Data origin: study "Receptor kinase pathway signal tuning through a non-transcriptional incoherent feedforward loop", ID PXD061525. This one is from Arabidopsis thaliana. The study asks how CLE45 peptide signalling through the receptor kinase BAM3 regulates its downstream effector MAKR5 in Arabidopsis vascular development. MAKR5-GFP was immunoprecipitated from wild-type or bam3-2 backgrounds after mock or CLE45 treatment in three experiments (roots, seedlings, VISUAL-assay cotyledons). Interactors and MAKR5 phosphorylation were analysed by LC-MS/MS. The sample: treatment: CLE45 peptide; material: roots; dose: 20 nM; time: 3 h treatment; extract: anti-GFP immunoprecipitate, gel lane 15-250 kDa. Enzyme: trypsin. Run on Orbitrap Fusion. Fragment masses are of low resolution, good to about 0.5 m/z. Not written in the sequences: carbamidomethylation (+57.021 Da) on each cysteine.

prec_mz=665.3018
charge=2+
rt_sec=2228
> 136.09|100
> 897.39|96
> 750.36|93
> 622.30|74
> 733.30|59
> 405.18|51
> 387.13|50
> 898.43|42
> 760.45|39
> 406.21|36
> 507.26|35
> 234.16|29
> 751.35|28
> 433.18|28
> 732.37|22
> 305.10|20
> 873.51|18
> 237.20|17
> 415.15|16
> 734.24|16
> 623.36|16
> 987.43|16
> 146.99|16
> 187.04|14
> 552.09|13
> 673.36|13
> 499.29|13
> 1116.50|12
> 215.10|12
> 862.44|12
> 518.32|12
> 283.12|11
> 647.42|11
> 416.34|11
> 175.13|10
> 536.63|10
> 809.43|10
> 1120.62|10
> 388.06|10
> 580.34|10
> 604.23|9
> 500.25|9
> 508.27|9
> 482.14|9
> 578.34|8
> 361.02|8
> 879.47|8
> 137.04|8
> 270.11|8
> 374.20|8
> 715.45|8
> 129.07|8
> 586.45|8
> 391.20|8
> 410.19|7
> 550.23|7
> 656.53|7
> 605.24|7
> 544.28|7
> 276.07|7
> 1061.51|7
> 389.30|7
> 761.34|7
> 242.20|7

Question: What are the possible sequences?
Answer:
  [Gln->pyro-Glu]-QGTYFQDTTASK (confident)

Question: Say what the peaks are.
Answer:
y1+ 146.99
y2+ 234.16
y3+ 305.10
y5+ 507.26
y6+ 622.30
y7+ 750.36
y8+ 897.39
b3+ 270.11
b4+ 433.18
b5+ 580.34
y1-H2O+ 129.07
y6-H2O+ 604.23
y7-H2O+ 732.37
y7-NH3+ 733.30
b4-H2O+ 415.15
a3+ 242.20
a4+ 405.18
parent-H2O++ 656.53
imm Y 136.09
y5+ M+1 508.27
y6+ M+1 623.36
y7-NH3+ M+1 734.24
y7+ M+1 751.35
y8+ M+1 898.43